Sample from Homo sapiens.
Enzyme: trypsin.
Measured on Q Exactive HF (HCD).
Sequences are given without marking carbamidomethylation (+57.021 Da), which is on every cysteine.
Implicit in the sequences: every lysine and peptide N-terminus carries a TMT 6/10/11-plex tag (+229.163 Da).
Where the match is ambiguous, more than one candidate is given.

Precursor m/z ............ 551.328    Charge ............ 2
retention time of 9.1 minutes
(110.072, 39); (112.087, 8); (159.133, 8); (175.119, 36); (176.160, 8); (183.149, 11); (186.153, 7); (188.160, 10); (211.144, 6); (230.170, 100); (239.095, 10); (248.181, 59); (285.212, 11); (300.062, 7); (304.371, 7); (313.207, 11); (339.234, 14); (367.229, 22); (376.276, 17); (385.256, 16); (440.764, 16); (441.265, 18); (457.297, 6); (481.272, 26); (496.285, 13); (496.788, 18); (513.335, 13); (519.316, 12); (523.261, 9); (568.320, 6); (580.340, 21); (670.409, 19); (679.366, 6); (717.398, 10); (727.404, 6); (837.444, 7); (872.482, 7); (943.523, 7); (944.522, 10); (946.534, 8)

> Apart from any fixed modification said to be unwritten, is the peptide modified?
No, none.

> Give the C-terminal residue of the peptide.
That is arginine (R).

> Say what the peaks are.
175.119 (y_1+), 385.256 (y_3+), 367.229 (b_1+), 481.272 (b_2+), 580.340 (b_3+), 717.398 (b_4+), 339.234 (a_1+), 110.072 (immonium H), 112.087 (immonium R-NH3), 230.170 (cleaved tag)

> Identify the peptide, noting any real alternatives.
#1 HNVHPLR	good, 95%

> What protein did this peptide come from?
Solute carrier family 35 member F6 (SLC35F6, Q8N357), residues 204 to 210.

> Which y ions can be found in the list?
y1 and y3.

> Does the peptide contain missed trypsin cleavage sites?
No missed sites.